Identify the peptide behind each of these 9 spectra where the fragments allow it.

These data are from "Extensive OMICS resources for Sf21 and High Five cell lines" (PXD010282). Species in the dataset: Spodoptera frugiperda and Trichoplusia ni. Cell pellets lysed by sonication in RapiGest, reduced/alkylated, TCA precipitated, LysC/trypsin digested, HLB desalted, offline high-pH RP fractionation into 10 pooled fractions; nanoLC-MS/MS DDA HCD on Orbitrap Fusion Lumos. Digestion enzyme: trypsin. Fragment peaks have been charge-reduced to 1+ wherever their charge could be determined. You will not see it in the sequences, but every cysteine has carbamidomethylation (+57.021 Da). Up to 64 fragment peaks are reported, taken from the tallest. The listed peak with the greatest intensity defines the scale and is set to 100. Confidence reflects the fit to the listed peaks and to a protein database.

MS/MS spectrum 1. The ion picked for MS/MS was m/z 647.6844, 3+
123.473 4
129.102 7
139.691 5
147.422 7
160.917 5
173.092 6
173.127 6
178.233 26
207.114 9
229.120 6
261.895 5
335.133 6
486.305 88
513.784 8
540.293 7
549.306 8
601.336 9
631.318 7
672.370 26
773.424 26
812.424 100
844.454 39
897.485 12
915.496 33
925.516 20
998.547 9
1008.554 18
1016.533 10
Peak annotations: 486.305 = y4; 601.336 = y5 +D; 672.370 = y6 +A; 773.424 = y7 +T; 844.454 = y8 +A; 915.496 = y9 +A; 1016.533 = y10 +T; 812.424 = b8; 925.516 = b9 +I; 513.784 = b10 2+ +T; 549.306 = b11 2+ +A; 897.485 = y9-H2O; 1008.554 = b10-H2O; 540.293 = b11-H2O 2+; 173.092 = internal-TA; 229.120 = internal-LD
Candidates:
- TTRPGALDITAATADPLTR, fairly confident
Modified residues: none
Chemical formula: C82H141N25O29
Theoretical neutral mass: 1940.0327 Da
Backbone bonds with an ion: 8 of 18
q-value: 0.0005
Protein: Nipped-B protein (LOC113506996, A0A7E5WYT9)

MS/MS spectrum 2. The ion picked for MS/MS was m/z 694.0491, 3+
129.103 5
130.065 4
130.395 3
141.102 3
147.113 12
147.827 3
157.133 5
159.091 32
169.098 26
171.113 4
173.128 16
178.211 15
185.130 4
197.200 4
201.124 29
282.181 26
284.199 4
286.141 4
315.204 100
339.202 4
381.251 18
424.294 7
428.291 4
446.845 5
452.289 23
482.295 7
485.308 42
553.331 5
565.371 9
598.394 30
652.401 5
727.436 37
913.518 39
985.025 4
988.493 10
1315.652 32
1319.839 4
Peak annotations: 147.113 = y1 +K; 315.204 = y3 +PA; 428.291 = y4 +L; 485.308 = y5 +G; 598.394 = y6 +I; 727.436 = y7 +E; 913.518 = y8 +W; 1315.652 = y12; 201.124 = b2 +VT; 482.295 = b5 +PAI; 652.401 = b7 +VA; 129.103 = y1-H2O; 173.128 = a2; 141.102 = internal-PA-CO; 157.133 = internal-AI-CO; 169.098 = internal-PA; 171.113 = internal-VA; 185.130 = internal-AI; 282.181 = internal-PAI; 284.199 = internal-AIV; 286.141 = internal-LN(deam)G; 339.202 = internal-GLPA; 381.251 = internal-PAIV; 452.289 = internal-PAIVA; 565.371 = internal-PAIVAL; 159.091 = imm W
Candidates:
- VTPAIVALN(deam)GTEWEIGLPAK, fairly confident
Modified residues: deamidation on N9
Chemical formula: C96H154N22O29
Theoretical neutral mass: 2079.1252 Da
Backbone bonds with an ion: 11 of 19

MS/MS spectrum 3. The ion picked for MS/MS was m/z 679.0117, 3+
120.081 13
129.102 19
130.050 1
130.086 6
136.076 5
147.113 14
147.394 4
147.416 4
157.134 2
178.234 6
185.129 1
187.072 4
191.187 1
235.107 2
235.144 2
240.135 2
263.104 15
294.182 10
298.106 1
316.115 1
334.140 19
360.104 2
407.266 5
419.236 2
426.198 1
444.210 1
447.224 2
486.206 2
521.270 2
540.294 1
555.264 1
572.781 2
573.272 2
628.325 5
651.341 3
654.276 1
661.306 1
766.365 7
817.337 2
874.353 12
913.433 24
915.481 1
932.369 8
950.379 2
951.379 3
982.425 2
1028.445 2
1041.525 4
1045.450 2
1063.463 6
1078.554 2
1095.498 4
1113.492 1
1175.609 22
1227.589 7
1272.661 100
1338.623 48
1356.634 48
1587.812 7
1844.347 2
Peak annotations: 147.113 = y1 +K; 1078.554 = y9; 1175.609 = y10 +P; 1272.661 = y11 +P; 1587.812 = y14 +VTD; 263.104 = b2 +FD; 334.140 = b3 +A; 447.224 = b4 +I; 129.102 = y1-H2O; 130.086 = y1-NH3; 628.325 = y11-NH3 2+; 235.107 = a2; 157.134 = internal-AI-CO; 185.129 = internal-AI; 187.072 = internal-DA; 120.081 = imm F; 136.076 = imm Y
Candidates:
- FDAIVTDPPYGVREPTEK selected as M+1, fairly confident
Modified residues: none
Chemical formula: C92H140N22O30
Theoretical neutral mass: 2033.0106 Da
Backbone bonds with an ion: 7 of 17
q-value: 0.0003
Protein: tRNA (guanine(10)-N(2))-methyltransferase TRMT11 (LOC113493410, A0A7E5VFX7)

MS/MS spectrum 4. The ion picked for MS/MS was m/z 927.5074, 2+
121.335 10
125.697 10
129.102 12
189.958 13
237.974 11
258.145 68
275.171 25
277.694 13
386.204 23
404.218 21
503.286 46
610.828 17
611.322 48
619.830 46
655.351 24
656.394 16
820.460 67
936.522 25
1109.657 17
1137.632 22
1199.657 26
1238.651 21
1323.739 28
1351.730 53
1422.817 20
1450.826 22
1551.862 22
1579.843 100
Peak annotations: 275.171 = y2 +QK; 404.218 = y3 +E; 503.286 = y4 +V; 1199.657 = y11; 820.460 = y15 2+; 655.351 = b6; 936.522 = b9 +PIA; 1238.651 = b12 +SNT; 619.830 = b12 2+; 1351.730 = b13 +I; 1450.826 = b14 +V; 1579.843 = b15 +E; 129.102 = y1-H2O; 258.145 = y2-NH3; 386.204 = y3-H2O; 610.828 = b12-H2O 2+; 611.322 = b12-NH3 2+; 1323.739 = a13
Candidates:
- VN(deam)GQRVPIASNTIVEQK, fairly confident
Modified residues: deamidation on N2
Chemical formula: C79H136N24O27
Theoretical neutral mass: 1853.0007 Da
Backbone bonds with an ion: 7 of 16
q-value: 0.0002
Protein: Large ribosomal subunit protein uL30 (LOC113494180, A0A7E5VIM2)

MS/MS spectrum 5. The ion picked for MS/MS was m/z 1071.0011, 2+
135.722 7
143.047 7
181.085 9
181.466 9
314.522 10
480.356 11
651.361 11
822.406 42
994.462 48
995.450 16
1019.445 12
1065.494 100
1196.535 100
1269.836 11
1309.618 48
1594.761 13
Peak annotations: 822.406 = y8; 994.462 = y10 +GN(deam); 1065.494 = y11 +A; 1196.535 = y12 +M; 1309.618 = y13 +L
Candidates:
- FIDDGGNLLMAGN(deam)AAAGDVYR, fairly confident
Modified residues: deamidation on N13
Chemical formula: C92H141N25O32S
Theoretical neutral mass: 2139.9895 Da
Backbone bonds with an ion: 5 of 20
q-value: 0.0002

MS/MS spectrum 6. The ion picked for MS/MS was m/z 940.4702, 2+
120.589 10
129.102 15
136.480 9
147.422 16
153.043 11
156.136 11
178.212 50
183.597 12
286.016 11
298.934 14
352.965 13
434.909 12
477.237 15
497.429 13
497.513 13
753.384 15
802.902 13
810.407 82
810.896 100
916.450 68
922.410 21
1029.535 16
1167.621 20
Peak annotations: 477.237 = y5; 753.384 = y7 +YI; 916.450 = y8 +Y; 1029.535 = y9 +I; 810.407 = y14 2+
Candidates:
- MKPNQNHIYYIAGSSR selected as M+1, fairly confident
Modified residues: none
Chemical formula: C82H127N25O24S
Theoretical neutral mass: 1877.9207 Da
Backbone bonds with an ion: 5 of 15
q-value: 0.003

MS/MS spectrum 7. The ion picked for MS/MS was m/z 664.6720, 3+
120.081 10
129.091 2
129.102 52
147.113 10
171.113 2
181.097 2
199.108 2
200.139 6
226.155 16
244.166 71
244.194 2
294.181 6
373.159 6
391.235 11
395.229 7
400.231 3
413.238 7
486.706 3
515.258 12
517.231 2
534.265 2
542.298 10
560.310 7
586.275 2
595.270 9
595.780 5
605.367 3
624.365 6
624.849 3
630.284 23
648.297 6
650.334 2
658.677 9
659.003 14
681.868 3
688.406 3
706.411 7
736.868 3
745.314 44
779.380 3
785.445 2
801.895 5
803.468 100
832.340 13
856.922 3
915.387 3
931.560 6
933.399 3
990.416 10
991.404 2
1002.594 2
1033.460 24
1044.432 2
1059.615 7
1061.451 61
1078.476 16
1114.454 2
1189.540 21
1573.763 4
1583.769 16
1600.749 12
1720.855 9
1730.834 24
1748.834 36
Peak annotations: 147.113 = y1 +K; 244.166 = y2 +P; 391.235 = y3 +F; 605.367 = y5 +LT; 706.411 = y6 +T; 803.468 = y7 +P; 931.560 = y8 +K; 1002.594 = y9 +A; 1059.615 = y10 +G; 624.365 = y12 2+ +ST; 681.868 = y13 2+ +N(deam); 400.231 = b3 +RKD; 515.258 = b4 +D; 630.284 = b5 +D; 745.314 = b6 +N(deam); 373.159 = b6 2+; 832.340 = b7 +S; 933.399 = b8 +T; 990.416 = b9 +G; 1061.451 = b10 +A; 1189.540 = b11 +K; 595.270 = b11 2+; 1748.834 = b16; 129.102 = y1-H2O; 226.155 = y2-H2O; 294.181 = y5-H2O 2+; 688.406 = y6-H2O; 785.445 = y7-H2O; 915.387 = b8-H2O; 486.706 = b9-H2O 2+; 1044.432 = b10-NH3; 586.275 = b11-H2O 2+; 1583.769 = b15-H2O; 1730.834 = b16-H2O; 1033.460 = a10; 1720.855 = a16; 658.677 = prec-H2O 3+; 659.003 = prec-NH3 3+; 171.113 = internal-PT-CO; 181.097 = internal-PT-H2O; 199.108 = internal-PT; 200.139 = internal-AK; 413.238 = internal-PTLT; 560.310 = internal-PTLTF; 120.081 = imm F
Candidates:
- RKDDDN(deam)STGAKPTLTFPK, confident
Modified residues: deamidation on N6
Chemical formula: C85H138N24O31
Theoretical neutral mass: 1990.9960 Da
Backbone bonds with an ion: 14 of 17
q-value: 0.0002
Protein: Vesicle-associated membrane protein/synaptobrevin-binding protein isoform X1 (LOC113494037, A0A7E5VI16)

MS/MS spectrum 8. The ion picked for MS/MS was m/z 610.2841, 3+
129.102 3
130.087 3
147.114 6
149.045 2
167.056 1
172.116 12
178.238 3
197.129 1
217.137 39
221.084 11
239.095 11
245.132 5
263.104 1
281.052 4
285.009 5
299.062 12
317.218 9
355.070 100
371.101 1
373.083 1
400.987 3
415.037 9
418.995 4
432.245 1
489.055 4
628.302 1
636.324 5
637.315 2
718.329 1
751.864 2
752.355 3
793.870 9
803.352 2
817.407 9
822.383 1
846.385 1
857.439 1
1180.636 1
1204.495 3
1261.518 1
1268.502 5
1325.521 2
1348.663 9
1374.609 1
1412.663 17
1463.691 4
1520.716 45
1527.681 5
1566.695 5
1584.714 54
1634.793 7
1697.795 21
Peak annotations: 147.114 = y1 +K; 317.218 = y3 +GI; 432.245 = y4 +D; 1412.663 = y12; 1527.681 = y13 +N(deam); 1584.714 = y14 +G; 1697.795 = y15 +L; 245.132 = b2 +ML; 129.102 = y1-H2O; 130.087 = y1-NH3; 822.383 = y7-CH4SO; 1348.663 = y12-CH4SO; 1463.691 = y13-CH4SO; 1520.716 = y14-CH4SO; 1566.695 = y14-H2O; 217.137 = a2
Candidates:
- MLGN(deam)GRLEAM(ox)CFDGIK, fairly confident
Modified residues: deamidation on N4 and oxidation on M10
Chemical formula: C76H125N21O25S3
Theoretical neutral mass: 1827.8318 Da
Backbone bonds with an ion: 7 of 15
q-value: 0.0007
Protein: Eukaryotic translation initiation factor 4C (LOC118267011, A0A2H1WP48)

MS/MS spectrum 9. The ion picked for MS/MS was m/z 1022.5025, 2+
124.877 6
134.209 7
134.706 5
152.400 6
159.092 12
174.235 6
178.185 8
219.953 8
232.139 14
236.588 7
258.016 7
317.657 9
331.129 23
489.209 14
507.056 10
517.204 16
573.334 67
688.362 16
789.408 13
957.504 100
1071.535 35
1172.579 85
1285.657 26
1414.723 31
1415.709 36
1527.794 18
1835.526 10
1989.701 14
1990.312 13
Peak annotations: 1172.579 = y9; 1285.657 = y10 +I; 1414.723 = y11 +E; 1527.794 = y12 +I; 517.204 = b4; 489.209 = a4; 159.092 = imm W
Candidates:
- IECNIEIKIN(deam)AHWM(ox)QK, tentative
- IECNIEIKINAHWM(ox)Q(deam)K, doubtful
- IECNIEIKIN(deam)AHW(ox)MQK, doubtful
The site of the modification is ambiguous.